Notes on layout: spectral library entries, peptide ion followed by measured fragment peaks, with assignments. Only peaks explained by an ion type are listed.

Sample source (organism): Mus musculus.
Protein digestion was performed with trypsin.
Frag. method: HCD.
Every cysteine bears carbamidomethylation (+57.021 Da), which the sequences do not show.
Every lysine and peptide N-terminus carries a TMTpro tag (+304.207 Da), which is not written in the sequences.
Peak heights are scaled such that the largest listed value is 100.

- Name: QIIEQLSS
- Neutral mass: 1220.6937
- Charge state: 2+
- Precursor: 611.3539
mass;RelativeIntensity;Ion
173.128;3;int. LS-CO
175.071;9;y2-H2O
193.082;13;y2
201.123;10;int. LS
214.155;3;int. QL-CO
225.124;2;int. IE-H2O
240.098;22;int. EQ-H2O
242.150;4;int. QL
243.134;10;int. IE
258.109;15;int. EQ
288.155;2;y3-H2O
305.214;4;cleaved tag
306.166;2;y3
311.171;2;int. QLS-H2O
329.181;2;int. QLS
353.183;2;int. IEQ-H2O
371.192;5;int. IEQ
405.277;2;a1
416.214;3;y4-H2O
433.273;39;b1
518.362;6;a2
546.357;100;b2
631.447;5;a3
659.441;90;b3
760.490;4;a4
788.484;67;b4
888.547;8;a5
898.533;2;b5-H2O
916.542;93;b5
1029.626;11;b6
Estimated confidence: firm

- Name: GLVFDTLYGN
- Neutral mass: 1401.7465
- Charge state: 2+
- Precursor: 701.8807
mass;RelativeIntensity;Ion
120.081;32;imm(F)
136.076;72;imm(Y)
173.056;18;y2-NH3
189.087;3;int. DT-CO
190.082;23;y2
193.097;3;int. YG-CO
199.071;9;int. DT-H2O
217.082;5;int. DT
221.092;10;int. YG
263.103;19;int. FD
305.215;3;cleaved tag
336.119;3;y3-NH3
346.140;22;int. FDT-H2O
353.145;20;y3
362.171;3;int. VFD
362.236;6;b1
364.150;4;int. FDT
447.325;5;a2
475.320;25;b2
546.395;5;a3
574.388;100;b3
693.461;3;a4
721.456;35;b4
836.484;65;b5
909.537;5;a6
919.521;70;b6-H2O
937.531;74;b6
1022.619;10;a7
1032.605;20;b7-H2O
1050.615;35;b7
1185.683;2;a8
1213.678;4;b8
1270.703;2;b9
Estimated confidence: firm